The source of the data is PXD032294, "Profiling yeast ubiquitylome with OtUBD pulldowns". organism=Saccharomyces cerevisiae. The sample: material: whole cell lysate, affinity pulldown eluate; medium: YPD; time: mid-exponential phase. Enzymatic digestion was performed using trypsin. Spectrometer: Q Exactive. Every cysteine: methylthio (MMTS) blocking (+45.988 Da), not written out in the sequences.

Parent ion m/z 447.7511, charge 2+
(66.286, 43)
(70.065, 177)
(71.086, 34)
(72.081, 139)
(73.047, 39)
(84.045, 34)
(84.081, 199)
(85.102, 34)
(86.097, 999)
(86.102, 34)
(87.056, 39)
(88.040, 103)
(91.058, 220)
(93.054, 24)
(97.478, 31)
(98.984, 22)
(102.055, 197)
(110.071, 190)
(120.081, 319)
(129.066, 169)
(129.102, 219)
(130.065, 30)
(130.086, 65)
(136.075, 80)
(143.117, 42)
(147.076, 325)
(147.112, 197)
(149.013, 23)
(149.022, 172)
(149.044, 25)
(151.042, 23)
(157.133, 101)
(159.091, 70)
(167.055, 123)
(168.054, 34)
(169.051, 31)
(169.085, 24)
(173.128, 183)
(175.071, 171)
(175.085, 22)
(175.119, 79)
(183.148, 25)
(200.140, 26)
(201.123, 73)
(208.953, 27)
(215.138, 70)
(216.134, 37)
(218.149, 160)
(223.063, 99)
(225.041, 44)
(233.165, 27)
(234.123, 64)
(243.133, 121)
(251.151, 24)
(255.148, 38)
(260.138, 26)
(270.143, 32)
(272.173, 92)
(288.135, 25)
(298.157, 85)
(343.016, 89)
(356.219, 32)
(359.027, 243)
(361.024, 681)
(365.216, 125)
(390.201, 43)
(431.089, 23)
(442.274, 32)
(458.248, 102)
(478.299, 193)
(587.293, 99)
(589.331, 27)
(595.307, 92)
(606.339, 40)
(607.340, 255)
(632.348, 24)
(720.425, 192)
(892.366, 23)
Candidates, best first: {"SSLELFAK": "almost certain"}
Modifications: none; Theoretical neutral mass: 893.4858 Da; Precursor error: +2.0 ppm; Explained intensity: 46%; Backbone bonds with an ion: 6 of 7; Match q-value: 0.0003; Protein's organism: Saccharomyces cerevisiae; Precursor neutral mass: 893.488 Da
Peak assignments: imm E-18 = 84.045, imm K-17 = 84.081, imm L/I = 86.097, imm E = 102.055, imm F = 120.081, y1-18 = 129.102, y1-17 = 130.086, a2 = 147.076, y1 = 147.112, b2 = 175.071, y2-18 = 200.140, y2-17 = 201.123, y2 = 218.149, b3-18 = 270.143, int LEL = 356.219, y3 = 365.216, int ELF = 390.201, y4 = 478.299, y5-18 = 589.331, y5 = 607.340, y6 = 720.425